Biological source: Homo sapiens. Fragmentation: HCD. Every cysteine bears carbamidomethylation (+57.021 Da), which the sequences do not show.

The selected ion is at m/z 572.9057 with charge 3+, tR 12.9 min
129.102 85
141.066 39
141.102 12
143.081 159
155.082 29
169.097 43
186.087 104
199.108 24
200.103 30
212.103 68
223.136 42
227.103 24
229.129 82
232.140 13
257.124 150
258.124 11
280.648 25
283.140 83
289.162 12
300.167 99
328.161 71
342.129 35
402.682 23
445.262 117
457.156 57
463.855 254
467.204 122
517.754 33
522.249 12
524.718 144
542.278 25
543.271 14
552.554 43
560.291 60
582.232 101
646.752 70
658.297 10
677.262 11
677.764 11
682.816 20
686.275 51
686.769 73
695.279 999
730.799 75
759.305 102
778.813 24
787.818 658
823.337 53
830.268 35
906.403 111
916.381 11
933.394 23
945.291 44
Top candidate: AAGGAPEDDEEDDGRGR
P(correct): 0.99
Modifications: none | Molecular formula: C65H101N23O32 | Calculated mass: 1715.6983 Da | Precursor mass error: -1.8 ppm | Intensity explained: 82% | Bonds covered: 13 of 16 | Organism: Homo sapiens | Precursor neutral mass: 1715.695 Da
Interpreted peaks:
m/z 141.10: AP-CO internal
m/z 143.08: b2
m/z 169.10: AP internal
m/z 186.09: AGG internal
m/z 199.11: PE-CO internal
m/z 200.10: b3
m/z 223.14: y4 2+
m/z 227.10: PE internal
m/z 229.13: a4
m/z 232.14: y2
m/z 257.12: b4
m/z 280.65: y5 2+
m/z 283.14: GGAP internal
m/z 300.17: a5
m/z 328.16: b5
m/z 342.13: PED internal
m/z 402.68: y7 2+
m/z 445.26: y4
m/z 457.16: PEDD internal
m/z 467.20: y8 2+
m/z 524.72: y9 2+
m/z 542.28: y5-H2O
m/z 560.29: y5
m/z 582.23: y10 2+
m/z 646.75: y11 2+
m/z 686.28: y12-H2O 2+
m/z 686.77: y12-NH3 2+
m/z 695.28: y12 2+
m/z 730.80: y13 2+
m/z 759.31: y14 2+
m/z 778.81: y15-H2O 2+
m/z 787.82: y15 2+
m/z 823.34: y16 2+
m/z 916.38: y8-NH3
m/z 933.39: y8